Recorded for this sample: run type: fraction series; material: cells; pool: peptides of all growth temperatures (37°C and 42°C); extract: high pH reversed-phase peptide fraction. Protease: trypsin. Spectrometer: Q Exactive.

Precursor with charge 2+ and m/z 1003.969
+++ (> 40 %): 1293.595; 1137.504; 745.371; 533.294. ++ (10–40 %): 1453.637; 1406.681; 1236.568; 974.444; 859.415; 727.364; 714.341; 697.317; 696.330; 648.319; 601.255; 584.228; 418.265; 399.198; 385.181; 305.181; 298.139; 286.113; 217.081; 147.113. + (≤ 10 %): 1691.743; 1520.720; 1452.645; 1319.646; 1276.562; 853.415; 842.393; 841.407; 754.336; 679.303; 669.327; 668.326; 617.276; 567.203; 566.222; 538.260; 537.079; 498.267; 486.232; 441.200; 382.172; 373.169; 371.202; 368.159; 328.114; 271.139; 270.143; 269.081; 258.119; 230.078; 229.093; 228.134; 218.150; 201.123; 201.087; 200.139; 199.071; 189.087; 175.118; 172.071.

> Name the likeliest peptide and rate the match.
DTVGNNIGVYDNPN[+0.9840]DLSAK (confidence 99%)

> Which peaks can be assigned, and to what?
y1+ at 147.113, y2+ at 218.150, y3+ at 305.181, y4+ at 418.265, y5+ at 533.294, y6+ at 648.319, y7+ at 745.371, y8+ at 859.415, y9+ at 974.444, y10+ at 1137.504, y11+ at 1236.568, y12+ at 1293.595, y13+ at 1406.681, y14+ at 1520.720, b2+ at 217.081, b4+ at 373.169, b6+ at 601.255, b7+ at 714.341, y2-H2O+ at 200.139, y2-NH3+ at 201.123, y7-H2O+ at 727.364, y8-H2O+ at 841.407, y8-NH3+ at 842.393, y12-NH3+ at 1276.562, b2-H2O+ at 199.071, b3-H2O+ at 298.139, b6-NH3+ at 584.228, b7-H2O+ at 696.330, b7-NH3+ at 697.317, b8-NH3+ at 754.336, a2+ at 189.087, GN internal at 172.071, NI internal at 228.134, NN internal at 229.093, DN internal at 230.078, VGN internal at 271.139, GNN internal at 286.113, PN[+0.9840]D internal at 328.114, VGNN internal at 385.181, GNNI internal at 399.198, PN[+0.9840]DL internal at 441.200

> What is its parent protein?
Formate dehydrogenase-O iron-sulfur subunit (fdoH, P0AAJ5), residues 57 to 75.

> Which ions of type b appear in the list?
b2, b4, b6 and b7.

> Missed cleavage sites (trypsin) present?
None.

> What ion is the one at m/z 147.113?
The ion y1+ accounts for m/z 147.113: the last residue (K), charge 1+.